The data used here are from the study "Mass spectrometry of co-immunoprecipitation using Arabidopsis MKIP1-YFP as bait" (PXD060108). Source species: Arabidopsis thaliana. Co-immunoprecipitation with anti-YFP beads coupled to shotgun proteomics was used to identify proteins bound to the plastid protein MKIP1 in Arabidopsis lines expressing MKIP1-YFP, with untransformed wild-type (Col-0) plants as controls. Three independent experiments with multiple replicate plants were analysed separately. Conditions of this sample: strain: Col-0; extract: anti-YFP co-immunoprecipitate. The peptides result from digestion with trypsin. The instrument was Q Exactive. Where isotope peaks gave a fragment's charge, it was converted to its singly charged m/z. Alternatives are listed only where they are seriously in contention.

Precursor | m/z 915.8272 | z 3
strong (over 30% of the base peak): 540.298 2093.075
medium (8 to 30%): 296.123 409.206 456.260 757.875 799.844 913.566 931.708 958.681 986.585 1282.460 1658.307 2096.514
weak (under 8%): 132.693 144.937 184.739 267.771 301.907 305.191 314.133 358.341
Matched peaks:
296.12	b3-H2O
314.13	b3
409.21	b4-H2O
540.30	b5
986.59	y10
2093.08	y20
Shortlist:
1. DPTILLPNQSDDISHLALDIGGSLIK (about even, 60%)